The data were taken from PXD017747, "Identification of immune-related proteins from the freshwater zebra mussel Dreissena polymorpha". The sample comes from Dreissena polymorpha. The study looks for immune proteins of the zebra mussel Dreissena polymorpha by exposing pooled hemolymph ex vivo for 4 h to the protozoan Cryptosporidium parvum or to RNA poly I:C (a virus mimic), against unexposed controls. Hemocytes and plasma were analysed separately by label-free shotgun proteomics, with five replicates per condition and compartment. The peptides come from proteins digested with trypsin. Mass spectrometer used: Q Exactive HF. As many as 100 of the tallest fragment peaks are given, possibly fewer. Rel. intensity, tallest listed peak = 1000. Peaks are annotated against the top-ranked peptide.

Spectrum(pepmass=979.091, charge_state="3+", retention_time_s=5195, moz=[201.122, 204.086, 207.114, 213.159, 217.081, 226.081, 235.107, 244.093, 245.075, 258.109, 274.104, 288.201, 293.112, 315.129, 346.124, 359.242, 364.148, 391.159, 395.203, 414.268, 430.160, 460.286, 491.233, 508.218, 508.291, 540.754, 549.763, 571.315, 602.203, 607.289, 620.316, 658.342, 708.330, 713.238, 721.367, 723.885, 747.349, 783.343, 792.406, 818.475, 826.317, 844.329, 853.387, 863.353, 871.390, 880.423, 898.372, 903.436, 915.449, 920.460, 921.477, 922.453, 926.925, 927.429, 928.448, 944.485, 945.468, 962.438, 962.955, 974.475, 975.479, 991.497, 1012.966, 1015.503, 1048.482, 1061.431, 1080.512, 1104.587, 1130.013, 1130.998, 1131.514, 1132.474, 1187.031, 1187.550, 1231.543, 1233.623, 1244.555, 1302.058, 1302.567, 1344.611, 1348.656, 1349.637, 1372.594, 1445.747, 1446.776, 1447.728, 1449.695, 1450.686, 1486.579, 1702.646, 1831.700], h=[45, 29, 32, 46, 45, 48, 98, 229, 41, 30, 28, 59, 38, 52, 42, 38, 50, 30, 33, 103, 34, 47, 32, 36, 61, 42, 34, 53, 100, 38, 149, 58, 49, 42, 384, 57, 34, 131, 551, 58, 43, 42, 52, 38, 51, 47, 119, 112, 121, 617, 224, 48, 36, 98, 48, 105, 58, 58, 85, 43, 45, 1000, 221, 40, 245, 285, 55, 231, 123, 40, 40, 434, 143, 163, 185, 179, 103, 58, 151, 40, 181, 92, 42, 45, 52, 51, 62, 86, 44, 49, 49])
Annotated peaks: -
Candidate: unidentified
Observed mass: 2934.251 Da